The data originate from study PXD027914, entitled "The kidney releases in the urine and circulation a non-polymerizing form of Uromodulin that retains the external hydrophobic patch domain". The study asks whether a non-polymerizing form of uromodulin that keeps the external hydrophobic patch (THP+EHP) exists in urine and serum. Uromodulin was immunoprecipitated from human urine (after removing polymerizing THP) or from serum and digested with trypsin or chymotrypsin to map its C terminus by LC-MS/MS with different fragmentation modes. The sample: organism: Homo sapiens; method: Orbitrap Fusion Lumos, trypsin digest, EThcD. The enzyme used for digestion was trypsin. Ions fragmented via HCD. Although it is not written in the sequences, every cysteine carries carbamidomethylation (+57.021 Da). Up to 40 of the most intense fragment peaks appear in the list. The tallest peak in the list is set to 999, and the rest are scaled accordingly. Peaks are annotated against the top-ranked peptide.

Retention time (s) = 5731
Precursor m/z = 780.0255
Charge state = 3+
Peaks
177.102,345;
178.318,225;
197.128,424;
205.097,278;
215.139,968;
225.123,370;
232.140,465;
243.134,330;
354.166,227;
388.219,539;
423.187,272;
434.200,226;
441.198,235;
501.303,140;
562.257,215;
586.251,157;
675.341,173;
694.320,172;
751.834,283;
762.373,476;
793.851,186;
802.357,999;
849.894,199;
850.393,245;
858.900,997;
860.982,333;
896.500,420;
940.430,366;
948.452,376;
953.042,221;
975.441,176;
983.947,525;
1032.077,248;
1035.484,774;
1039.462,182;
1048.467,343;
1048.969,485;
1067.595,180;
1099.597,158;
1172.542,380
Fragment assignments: 232.14 is y2 +GR | 434.20 is y4 +SD | 562.26 is y5 +Q | 675.34 is y6 +L | 762.37 is y7 +S | 948.45 is y8 +W | 1035.48 is y9 +S | 1172.54 is y10 +H | 694.32 is y12++ +NT | 751.83 is y13++ +D | 802.36 is y14++ +T | 858.90 is y15++ +L | 940.43 is y16++ +Y | 983.95 is y17++ +S | 1048.47 is y18++ +E | 243.13 is b2 +EL | 793.85 is y14-NH3++ | 849.89 is y15-H2O++ | 850.39 is y15-NH3++ | 975.44 is y17-NH3++ | 1039.46 is y18-H2O++ | 225.12 is b2-H2O | 354.17 is b3-H2O | 441.20 is b4-H2O | 215.14 is a2 | 1048.97 is y18++ iso1
Ranking:
1. ELESYLTDNTHSWSLQSDGR - near certain
Mods: none | Elemental formula: C99H148N28O38 | Precursor mass error: +1.6 ppm | Cleavages seen: 15 of 19 | Precursor neutral mass: 2337.055 Da